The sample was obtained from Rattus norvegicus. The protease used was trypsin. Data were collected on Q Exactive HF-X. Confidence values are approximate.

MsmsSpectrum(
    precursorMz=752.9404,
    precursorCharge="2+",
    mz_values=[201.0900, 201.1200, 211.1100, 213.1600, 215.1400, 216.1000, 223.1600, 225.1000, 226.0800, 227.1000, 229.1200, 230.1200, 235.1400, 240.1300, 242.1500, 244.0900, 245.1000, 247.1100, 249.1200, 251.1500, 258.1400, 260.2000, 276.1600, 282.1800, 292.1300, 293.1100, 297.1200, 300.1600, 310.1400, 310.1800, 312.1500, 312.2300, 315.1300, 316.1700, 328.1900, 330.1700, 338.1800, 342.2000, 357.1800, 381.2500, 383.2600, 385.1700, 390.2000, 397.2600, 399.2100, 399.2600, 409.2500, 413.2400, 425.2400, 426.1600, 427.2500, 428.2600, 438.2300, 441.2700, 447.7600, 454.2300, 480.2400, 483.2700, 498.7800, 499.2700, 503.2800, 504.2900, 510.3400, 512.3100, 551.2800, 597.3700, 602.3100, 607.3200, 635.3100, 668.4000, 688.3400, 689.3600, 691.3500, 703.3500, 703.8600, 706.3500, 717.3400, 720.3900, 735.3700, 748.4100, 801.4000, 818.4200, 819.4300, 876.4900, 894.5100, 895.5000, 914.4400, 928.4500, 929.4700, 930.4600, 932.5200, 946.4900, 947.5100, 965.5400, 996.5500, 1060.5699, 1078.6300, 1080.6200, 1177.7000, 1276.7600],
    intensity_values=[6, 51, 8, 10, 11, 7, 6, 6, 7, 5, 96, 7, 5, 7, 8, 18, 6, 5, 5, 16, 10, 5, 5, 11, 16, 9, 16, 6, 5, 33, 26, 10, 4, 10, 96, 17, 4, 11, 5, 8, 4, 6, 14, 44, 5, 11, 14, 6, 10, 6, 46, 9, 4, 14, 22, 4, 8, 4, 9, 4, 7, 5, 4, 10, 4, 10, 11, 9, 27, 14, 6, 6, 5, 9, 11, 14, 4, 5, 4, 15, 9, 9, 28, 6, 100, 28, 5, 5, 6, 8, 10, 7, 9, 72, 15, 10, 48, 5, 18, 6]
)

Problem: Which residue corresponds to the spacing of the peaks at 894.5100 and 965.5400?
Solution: The spacing comes out at 71.0300. That corresponds to alanine (A), residue mass 71.0371.

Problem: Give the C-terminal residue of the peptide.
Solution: Lysine (K)

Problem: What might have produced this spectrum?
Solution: EVVVIAPEASIHIK, 0.99

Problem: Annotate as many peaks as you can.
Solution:
894.5100: y8+
229.1200: b2+
328.1900: b3+
965.5400: y9+
201.1200: a2+
1078.6300: y10+
427.2500: b4+
397.2600: y3+
310.1800: b3-H2O+
447.7600: y8++
1177.7000: y11+
251.1500: int. IH
409.2500: b4-H2O+
668.4000: y6+
399.2600: a4+
282.1800: int. IAP
597.3700: y5+
213.1600: int. VI
312.2300: int. VVI
211.1100: b2-H2O+
381.2500: int. VIAP
201.0900: int. EA
876.4900: y8-H2O+
1276.7600: y12+
260.2000: y2+
510.3400: y4+
483.2700: y9++

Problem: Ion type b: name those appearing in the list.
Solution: b2, b3 and b4.

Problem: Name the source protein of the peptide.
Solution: UDP-glucuronosyltransferase 1A1 (Ugt1a1, Q64550), residues 58 to 71.

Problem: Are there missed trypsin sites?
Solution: No site was missed.

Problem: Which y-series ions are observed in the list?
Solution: y2, y3, y4, y5, y6, y8, y9, y10, y11 and y12.